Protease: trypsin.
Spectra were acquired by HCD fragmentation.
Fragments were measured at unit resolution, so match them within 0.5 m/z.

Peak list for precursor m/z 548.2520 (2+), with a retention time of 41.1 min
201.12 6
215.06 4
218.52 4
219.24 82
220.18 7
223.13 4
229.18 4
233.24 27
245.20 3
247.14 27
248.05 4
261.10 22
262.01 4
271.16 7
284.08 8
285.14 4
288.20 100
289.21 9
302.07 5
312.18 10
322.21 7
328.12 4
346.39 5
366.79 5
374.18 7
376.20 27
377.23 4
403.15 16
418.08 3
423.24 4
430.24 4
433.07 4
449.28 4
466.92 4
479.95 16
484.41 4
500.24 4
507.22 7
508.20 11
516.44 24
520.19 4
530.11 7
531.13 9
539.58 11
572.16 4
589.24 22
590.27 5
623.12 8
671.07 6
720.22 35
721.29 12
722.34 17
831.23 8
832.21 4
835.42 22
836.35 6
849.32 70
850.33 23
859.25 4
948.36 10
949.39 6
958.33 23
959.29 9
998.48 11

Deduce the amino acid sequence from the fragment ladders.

The 2+ precursor ion, m/z 548.2520, has neutral mass 1094.489 Da.

Take water plus a proton (19.018) as the start and read the y series from the C-terminus:
y2 288.20: +269.18 = perhaps L/I + R (order unknown)
y3 403.15: +114.95 = D
y4 589.24: +186.09 = W
y5 720.22: +130.98 = M
y6 849.32: +129.10 = E
y7 948.36: +99.04 = V
From the final y ion to the full peptide (MH+): 147.14 = a mass that would fit F, or M(+15.99)

b series | from N-terminus | start H+ (1.007):
b2 247.14: +246.13 = perhaps D + M, or F + V, or M(+15.99) + V (order unknown)
b3 376.20: +129.06 = E
b4 507.22: +131.02 = M

Sequence with mass gaps: [147.14 Da]VEMWD[269.18 Da].

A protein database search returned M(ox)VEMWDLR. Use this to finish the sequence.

Gap 147.14 -> M(ox) (147.035)
Gap 269.18 -> LR (269.185)
The peptide's calculated mass is 1094.489 Da.

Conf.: 99%
Labelled peaks:
219.24 a2
229.18 b2-H2O
247.14 b2
271.16 y2-NH3
288.20 y2
376.20 b3
377.23 b3 isotope
403.15 y3
507.22 b4
572.16 y4-NH3
589.24 y4
590.27 y4 isotope
720.22 y5
721.29 y5 isotope
831.23 y6-H2O
849.32 y6
850.33 y6 isotope
948.36 y7
949.39 y7 isotope